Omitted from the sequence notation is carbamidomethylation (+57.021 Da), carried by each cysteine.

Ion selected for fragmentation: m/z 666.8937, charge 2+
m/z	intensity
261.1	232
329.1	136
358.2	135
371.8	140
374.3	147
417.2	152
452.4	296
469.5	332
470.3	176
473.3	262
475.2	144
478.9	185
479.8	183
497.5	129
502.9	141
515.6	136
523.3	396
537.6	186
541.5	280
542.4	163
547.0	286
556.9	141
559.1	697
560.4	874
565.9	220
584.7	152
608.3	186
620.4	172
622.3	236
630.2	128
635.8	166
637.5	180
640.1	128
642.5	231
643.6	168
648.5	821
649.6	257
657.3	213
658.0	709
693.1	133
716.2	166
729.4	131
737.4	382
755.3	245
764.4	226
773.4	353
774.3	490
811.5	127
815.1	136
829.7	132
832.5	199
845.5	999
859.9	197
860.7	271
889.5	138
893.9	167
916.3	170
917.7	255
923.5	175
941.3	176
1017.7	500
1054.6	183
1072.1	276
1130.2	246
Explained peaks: 261.1 y2 +NK; 374.3 y3 +L; 473.3 y4 +V; 560.4 y5 +S; 774.3 y7 +IT; 845.5 y8 +A; 1017.7 y10 +TA; 565.9 y11^2+ +L; 417.2 b4; 559.1 b6 +AA; 773.4 b8 +IT; 470.3 b5-18; 1054.6 b11-18; 658.0 precursor-18^2+
Sequence: TTLTAAITSVLNK
Probability: 99%
Next best: none in contention
Calculated monoisotopic mass: 1331.7660 Da | Mass error: +5.1 ppm | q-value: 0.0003 | Precursor neutral mass: 1331.773 Da | Residues the ladder does not order: I7-T8, N12-K13

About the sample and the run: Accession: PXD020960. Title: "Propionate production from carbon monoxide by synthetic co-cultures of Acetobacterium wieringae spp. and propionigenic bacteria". Species in the dataset: Acetobacterium wieringae and Anaerotignum neopropionicum DSM 3847. Protein cleavage by trypsin. The fragmentation method was CID, and the measurements were made on LTQ Orbitrap. Fragment tolerance: 0.5 m/z.